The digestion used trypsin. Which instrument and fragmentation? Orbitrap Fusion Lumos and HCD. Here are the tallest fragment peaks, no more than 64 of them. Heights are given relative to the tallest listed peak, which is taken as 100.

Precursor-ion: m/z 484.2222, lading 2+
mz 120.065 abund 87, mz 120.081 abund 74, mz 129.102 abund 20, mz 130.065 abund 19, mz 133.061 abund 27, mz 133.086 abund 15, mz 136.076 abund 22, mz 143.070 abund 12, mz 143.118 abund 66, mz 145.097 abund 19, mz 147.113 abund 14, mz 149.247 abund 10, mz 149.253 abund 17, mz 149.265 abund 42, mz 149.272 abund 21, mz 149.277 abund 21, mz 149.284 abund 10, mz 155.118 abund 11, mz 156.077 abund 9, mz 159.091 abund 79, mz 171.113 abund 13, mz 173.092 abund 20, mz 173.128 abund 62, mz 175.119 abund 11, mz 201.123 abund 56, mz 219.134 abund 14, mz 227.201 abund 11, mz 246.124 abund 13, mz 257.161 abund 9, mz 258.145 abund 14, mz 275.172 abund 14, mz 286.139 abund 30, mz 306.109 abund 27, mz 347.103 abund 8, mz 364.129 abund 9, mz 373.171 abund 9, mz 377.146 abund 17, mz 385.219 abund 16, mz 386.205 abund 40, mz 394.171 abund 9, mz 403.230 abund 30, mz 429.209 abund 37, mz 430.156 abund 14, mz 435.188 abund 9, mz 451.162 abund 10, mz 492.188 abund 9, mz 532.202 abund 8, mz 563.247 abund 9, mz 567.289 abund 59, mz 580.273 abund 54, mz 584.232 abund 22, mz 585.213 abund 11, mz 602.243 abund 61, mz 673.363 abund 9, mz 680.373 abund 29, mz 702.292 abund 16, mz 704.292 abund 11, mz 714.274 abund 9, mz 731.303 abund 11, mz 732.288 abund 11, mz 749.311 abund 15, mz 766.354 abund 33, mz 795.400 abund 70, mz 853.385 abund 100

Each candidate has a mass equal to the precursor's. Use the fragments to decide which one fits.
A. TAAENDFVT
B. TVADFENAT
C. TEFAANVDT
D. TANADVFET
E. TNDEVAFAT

A.

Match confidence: 0.99
Assigned peaks: y1 = 120.065, imm. F = 120.081, a2 = 145.097, b2 = 173.092, y2-H2O = 201.123, y2 = 219.134, b4 = 373.171, NDF internal = 377.146, AEND internal = 430.156, b6-H2O = 584.232, b6-NH3 = 585.213, b6 = 602.243, b7-H2O = 731.303, b7-NH3 = 732.288, b7 = 749.311